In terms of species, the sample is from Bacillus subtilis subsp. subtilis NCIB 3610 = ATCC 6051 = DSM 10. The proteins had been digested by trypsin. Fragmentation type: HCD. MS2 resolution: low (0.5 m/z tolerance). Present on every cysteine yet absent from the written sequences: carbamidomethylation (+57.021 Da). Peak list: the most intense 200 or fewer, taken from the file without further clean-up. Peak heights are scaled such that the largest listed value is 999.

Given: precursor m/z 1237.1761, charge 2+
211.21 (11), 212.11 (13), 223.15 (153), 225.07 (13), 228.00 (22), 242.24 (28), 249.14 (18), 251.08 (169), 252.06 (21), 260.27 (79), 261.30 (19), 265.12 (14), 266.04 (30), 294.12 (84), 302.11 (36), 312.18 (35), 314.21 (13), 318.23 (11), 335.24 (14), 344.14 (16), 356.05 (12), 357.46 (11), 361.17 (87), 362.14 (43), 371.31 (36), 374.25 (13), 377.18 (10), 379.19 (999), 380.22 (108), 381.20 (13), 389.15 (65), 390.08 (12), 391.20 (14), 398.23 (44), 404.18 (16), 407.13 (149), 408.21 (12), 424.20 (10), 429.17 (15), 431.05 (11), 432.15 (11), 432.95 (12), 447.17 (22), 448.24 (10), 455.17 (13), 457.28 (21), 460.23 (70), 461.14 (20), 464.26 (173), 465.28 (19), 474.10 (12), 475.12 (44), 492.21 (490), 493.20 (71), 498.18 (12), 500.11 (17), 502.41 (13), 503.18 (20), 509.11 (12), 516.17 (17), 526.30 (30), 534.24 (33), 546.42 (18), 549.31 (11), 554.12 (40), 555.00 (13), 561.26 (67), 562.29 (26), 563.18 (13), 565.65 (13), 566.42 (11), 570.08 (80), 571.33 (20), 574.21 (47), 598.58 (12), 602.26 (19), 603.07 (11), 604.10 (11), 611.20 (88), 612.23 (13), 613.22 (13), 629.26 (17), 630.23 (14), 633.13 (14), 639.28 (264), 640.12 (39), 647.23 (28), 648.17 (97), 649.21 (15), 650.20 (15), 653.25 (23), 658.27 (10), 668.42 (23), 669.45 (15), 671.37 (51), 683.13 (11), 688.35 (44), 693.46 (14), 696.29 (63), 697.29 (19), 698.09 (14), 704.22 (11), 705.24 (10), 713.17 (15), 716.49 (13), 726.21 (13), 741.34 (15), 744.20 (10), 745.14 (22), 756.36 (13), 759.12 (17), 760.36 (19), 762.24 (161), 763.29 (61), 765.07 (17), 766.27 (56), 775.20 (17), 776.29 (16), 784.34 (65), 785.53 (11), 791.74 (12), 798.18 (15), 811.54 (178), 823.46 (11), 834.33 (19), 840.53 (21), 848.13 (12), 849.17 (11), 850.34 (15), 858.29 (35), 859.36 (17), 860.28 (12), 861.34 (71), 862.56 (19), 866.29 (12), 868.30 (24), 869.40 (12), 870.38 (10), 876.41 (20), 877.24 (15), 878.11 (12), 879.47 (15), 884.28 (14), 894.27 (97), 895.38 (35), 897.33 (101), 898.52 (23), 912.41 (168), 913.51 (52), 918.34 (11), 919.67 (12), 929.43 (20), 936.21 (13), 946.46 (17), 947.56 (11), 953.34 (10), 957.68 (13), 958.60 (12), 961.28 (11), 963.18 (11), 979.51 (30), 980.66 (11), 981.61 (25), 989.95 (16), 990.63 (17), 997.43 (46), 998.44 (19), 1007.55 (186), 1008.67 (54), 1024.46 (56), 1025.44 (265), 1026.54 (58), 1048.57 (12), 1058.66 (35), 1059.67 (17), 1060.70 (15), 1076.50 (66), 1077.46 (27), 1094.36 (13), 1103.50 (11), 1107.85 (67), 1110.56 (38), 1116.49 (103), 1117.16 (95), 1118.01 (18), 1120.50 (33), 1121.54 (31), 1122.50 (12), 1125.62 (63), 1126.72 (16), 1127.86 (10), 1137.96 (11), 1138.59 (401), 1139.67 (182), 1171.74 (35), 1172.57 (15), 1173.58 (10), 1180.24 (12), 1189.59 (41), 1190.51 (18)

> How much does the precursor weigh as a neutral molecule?
By the relation M = (m/z − 1.00728) × 2, M is 2472.338 Da.

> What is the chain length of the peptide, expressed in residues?
A total of 22 residues.

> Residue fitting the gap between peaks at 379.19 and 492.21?
The gap comes to 113.02. The residue that fits is leucine or isoleucine (L/I), residue mass 113.08.

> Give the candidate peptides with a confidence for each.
{"LQHIFGDTIIPLTYVNSTAEIK": "99%"}

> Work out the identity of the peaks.
260.27 (y2), 361.17 (b3-H2O), 379.19 (b3), 380.22 (b3 iso1), 389.15 (y3), 390.08 (y3 iso1), 460.23 (y4), 461.14 (y4 iso1), 464.26 (a4), 475.12 (b4-NH3), 492.21 (b4), 493.20 (b4 iso1), 561.26 (y5), 562.29 (y5 iso1), 639.28 (b5), 640.12 (b5 iso1), 648.17 (y6), 649.21 (y6 iso1), 696.29 (b6), 697.29 (b6 iso1), 762.24 (y7), 763.29 (y7 iso1), 811.54 (b7), 861.34 (y8), 894.27 (b8-H2O), 912.41 (b8), 913.51 (b8 iso1), 997.43 (a9), 1007.55 (b9-H2O or b18^2), 1024.46 (y9), 1025.44 (b9), 1026.54 (b9 iso1), 1110.56 (a10), 1116.49 (y20^2), 1120.50 (b10-H2O), 1125.62 (y10), 1126.72 (y10 iso1), 1138.59 (b10), 1139.67 (b10 iso1)

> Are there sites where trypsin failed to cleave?
No missed cleavages.

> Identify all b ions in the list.
b3, b4, b5, b6, b7, b8, b9 and b10.

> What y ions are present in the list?
y2, y3, y4, y5, y6, y7, y8, y9, y10 and y20.

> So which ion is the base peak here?
It is b3 at m/z 379.19: the first 3 residues (LQH), charge 1+.